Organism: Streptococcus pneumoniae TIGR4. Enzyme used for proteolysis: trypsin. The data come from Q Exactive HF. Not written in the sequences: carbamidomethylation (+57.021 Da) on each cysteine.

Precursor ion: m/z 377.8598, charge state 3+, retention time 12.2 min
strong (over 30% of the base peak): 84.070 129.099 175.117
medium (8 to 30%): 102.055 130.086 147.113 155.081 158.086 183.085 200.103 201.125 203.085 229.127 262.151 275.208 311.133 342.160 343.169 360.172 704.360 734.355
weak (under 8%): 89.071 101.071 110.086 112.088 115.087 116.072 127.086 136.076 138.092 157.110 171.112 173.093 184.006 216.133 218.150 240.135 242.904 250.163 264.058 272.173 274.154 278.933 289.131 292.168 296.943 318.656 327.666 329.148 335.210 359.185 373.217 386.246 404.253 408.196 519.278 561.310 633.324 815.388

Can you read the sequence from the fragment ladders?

The precursor has m/z 377.8598 and charge 3+, which gives a neutral mass of 1130.558 Da.

Here is the y series, read from the C-terminus and starting from water plus a proton (19.018):
y1 147.113: +128.095 = K
y2 275.208: +128.095 = K
y3 404.253: +129.045 = E
y4 519.278: +115.025 = D
y5 633.324: +114.046 = N
y6 704.360: +71.036 = A
MH+ - last y ion: 427.20 = a gap that this step does not resolve

That gives [gap 427.20]ANDEKK; these steps do not settle the rest.

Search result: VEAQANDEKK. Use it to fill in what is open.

427.20 Da is VEAQ, whose residues add up to 427.207.
The peptide's calculated mass is 1130.557 Da.

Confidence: 98%
Labelled peaks: imm Q (101.071) | imm E (102.055) | y1-NH3 (130.086) | y1 (147.113) | a2 (201.125) | y2 (275.208) | y3-H2O (386.246) | y3 (404.253) | y7-NH3²⁺ (408.196) | y4 (519.278) | y5 (633.324) | y6 (704.360) | y7-NH3 (815.388)